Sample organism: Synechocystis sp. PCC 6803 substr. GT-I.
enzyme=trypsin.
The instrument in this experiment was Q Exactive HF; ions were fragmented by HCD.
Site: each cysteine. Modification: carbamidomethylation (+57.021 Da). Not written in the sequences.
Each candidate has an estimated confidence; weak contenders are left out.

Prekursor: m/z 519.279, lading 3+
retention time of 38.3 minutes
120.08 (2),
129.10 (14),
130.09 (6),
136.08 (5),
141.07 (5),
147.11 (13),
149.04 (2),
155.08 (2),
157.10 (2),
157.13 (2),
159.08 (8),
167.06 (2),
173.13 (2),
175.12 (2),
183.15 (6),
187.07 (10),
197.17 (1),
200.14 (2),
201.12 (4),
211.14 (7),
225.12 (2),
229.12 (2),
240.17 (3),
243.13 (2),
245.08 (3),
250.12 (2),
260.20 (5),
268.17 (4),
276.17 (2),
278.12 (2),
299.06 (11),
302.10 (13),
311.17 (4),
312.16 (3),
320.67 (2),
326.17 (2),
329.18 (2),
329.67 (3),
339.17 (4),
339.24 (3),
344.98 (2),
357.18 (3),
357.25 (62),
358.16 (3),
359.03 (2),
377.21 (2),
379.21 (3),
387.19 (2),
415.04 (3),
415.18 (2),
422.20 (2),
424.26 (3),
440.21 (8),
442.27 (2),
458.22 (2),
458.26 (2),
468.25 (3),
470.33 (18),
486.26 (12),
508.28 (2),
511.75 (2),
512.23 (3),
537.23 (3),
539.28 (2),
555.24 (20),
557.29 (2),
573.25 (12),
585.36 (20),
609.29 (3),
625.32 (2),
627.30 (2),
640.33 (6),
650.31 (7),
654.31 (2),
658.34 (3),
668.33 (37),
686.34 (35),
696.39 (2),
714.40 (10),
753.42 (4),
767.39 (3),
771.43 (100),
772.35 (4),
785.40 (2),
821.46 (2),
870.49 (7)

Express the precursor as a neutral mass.
In daltons, 1554.815, from (m/z − 1.00728) × 3.

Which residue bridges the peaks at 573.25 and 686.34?
Delta = 113.09; match: leucine or isoleucine (L/I) (residue mass 113.08).

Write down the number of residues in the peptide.
14 residues in total.

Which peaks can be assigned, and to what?
y1 (147.11); y2 (260.20); y3 (357.25); y4 (470.33); y5 (585.36); y6 (714.40); y7 (771.43); y8 (870.49); b3 (329.18); b4 (458.22); b5 (573.25); b6 (686.34); b7 (785.40); y1-H2O (129.10); y1-NH3 (130.09); y3-H2O (339.24); y6-H2O (696.39); y7-H2O (753.42); y7-H2O++ (377.21); b3-H2O (311.17); b3-NH3 (312.16); b4-H2O (440.21); b5-H2O (555.24); b5-H2O++ (278.12); b6-H2O (668.33); b7-H2O (767.39); a6 (658.34); int VG (157.10); int GE-CO (159.08); int LP-CO (183.15); int GE (187.07); int AK (200.14); int DL-CO (201.12); int LP (211.14); int DL (229.12); int ED (245.08); int GED (302.10); int DLP (326.17); int EDL (358.16); int GEDL (415.18); int KEDL (486.26)

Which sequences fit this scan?
- EAKEDLVGEDLPLK | near certain, 99%

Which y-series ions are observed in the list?
y1, y2, y3, y4, y5, y6, y7 and y8.

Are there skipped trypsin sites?
1: after K3.

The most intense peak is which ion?
At m/z 771.43 the ion is y7, which denotes the last 7 residues (GEDLPLK), charge 1+.

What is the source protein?
Small ribosomal subunit protein bS1A (rps1A, P73530), residues 153 to 166.